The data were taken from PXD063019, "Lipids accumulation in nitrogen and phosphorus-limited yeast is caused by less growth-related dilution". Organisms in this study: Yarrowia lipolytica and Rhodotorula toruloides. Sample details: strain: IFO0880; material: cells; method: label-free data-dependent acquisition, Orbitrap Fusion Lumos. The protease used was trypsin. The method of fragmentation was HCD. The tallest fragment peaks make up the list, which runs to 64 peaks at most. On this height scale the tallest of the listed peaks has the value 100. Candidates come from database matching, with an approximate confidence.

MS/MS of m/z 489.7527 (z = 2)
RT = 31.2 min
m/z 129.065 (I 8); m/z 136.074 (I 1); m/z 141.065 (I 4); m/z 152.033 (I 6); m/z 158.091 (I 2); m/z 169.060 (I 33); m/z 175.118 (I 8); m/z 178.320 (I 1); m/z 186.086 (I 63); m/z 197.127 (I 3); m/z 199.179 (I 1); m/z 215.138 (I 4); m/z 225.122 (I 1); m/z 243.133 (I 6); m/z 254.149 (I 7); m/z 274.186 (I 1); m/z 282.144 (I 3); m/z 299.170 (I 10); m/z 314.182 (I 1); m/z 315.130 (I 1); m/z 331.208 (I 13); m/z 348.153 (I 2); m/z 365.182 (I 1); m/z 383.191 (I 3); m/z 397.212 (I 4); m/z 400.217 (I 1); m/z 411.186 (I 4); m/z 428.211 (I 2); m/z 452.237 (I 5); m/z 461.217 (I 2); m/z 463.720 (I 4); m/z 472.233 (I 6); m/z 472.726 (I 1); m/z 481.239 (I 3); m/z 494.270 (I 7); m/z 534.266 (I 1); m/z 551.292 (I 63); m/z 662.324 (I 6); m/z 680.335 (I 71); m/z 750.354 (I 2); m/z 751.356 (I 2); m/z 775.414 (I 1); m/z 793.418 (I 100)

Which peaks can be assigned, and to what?
175.12 → y1 +R
274.19 → y2 +V
331.21 → y3 +G
494.27 → y4 +Y
551.29 → y5 +G
680.34 → y6 +E
793.42 → y7 +L
397.21 → y7++
186.09 → b2 +GQ
299.17 → b3 +L
428.21 → b4 +E
314.18 → y3-NH3
534.27 → y5-NH3
662.32 → y6-H2O
775.41 → y7-H2O
452.24 → y8-H2O++
169.06 → b2-NH3
282.14 → b3-NH3
411.19 → b4-NH3
158.09 → a2
400.22 → a4
481.24 → prec-NH3++
215.14 → internal-LE-CO
225.12 → internal-LE-H2O
243.13 → internal-LE
136.07 → imm. Y

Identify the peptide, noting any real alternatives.
GQLEGYGVR, probability 99%

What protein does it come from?
RHTO0S10e06392g1_1 (RHTO0S_10e06392g, A0A061B727, Rhodotorula toruloides), residues 200 to 208 (not unique: other genes encoding it, 1).

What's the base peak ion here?
At m/z 793.418: y7, corresponding to the last 7 residues (LEGYGVR), charge 1+.

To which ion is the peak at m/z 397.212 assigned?
That peak, m/z 397.212, is y7++: the last 7 residues (LEGYGVR), charge 2+.